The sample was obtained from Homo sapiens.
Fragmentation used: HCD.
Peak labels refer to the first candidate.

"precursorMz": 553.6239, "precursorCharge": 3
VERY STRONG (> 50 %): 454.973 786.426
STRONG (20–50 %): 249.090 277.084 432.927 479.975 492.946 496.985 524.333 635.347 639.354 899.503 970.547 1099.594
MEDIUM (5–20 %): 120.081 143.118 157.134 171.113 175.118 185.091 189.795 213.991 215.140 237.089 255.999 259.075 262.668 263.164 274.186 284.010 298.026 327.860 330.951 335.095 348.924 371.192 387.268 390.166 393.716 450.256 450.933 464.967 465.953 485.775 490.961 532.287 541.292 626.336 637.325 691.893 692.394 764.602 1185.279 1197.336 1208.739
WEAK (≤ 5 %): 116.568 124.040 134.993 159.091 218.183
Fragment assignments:
m/z 120.081: imm(F)
m/z 143.118: int LG-CO
m/z 171.113: int LG
m/z 175.118: y1
m/z 249.090: a2
m/z 259.075: b2-H2O
m/z 262.668: y4²⁺
m/z 274.186: y2
m/z 277.084: b2
m/z 371.192: int GLEA
m/z 387.268: y3
m/z 390.166: b3
m/z 393.716: y6²⁺
m/z 450.256: y7²⁺
m/z 485.775: y8²⁺
m/z 524.333: y4
m/z 532.287: p-CH4SO³⁺
m/z 541.292: y9-H2O²⁺
m/z 626.336: y11-H2O²⁺
m/z 635.347: y11²⁺
m/z 639.354: y5
m/z 691.893: y12²⁺
m/z 692.394: y12²⁺+i
m/z 786.426: y6
m/z 899.503: y7
m/z 970.547: y8
m/z 1099.594: y9
ID: M[+15.9949]ELGLEAIFDHIVR - confident, 99%
Mods: oxidation on M1 | Chemical formula: C74H119N19O22S | Calculated monoisotopic mass: 1657.8498 Da | Intensity explained: 55% | Bonds covered: 11 of 13 | Source protein: Arylamine N-acetyltransferase 2 (NAT2, P11245) | Residues: 48-61